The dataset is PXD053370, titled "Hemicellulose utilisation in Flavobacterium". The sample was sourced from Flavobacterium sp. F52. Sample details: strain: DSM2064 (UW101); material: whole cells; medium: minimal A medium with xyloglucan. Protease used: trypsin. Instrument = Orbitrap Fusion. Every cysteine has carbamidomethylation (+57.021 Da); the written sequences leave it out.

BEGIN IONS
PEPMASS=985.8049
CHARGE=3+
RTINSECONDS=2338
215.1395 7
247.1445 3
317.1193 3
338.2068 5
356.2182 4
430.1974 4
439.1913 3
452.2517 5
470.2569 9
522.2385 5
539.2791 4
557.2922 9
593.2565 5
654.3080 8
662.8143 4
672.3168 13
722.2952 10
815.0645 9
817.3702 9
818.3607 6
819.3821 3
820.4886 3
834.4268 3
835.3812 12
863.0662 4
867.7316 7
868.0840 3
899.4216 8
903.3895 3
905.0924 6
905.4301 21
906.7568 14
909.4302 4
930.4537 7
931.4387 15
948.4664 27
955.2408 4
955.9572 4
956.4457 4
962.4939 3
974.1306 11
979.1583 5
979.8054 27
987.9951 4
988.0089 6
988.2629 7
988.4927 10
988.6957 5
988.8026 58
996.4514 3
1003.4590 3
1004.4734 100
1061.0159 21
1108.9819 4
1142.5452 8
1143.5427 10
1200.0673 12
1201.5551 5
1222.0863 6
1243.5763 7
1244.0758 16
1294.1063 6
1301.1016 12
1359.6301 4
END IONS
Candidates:
#1 ELINSDYIPDSGDVIFVNNHLCAHGR: 90%
Molecular formula: C128H195N37O42S; Calculated monoisotopic mass: 2954.3981 Da; Precursor error: -1.8 ppm; Bond coverage: 10 of 25; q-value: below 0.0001; Measured neutral mass: 2954.393 Da
Annotated peaks: 215.1395: a2 | 247.1445: FV internal | 338.2068: b3-H2O | 356.2182: b3 | 452.2517: b4-H2O | 470.2569: b4 | 539.2791: b5-H2O | 557.2922: b5 | 654.3080: b6-H2O | 662.8143: y11++ | 672.3168: b6 | 817.3702: b7-H2O | 818.3607: b7-NH3 | 835.3812: b7 | 905.0924: y24+++ | 930.4537: b8-H2O | 931.4387: b8-NH3 | 948.4664: b8 | 955.9572: y17++ | 979.8054: p-H2O+++ | 1004.4734: y18++ | 1061.0159: y19++ | 1142.5452: y20++ | 1200.0673: y21++ | 1243.5763: y22++ | 1244.0758: y22++ isotope | 1294.1063: b23++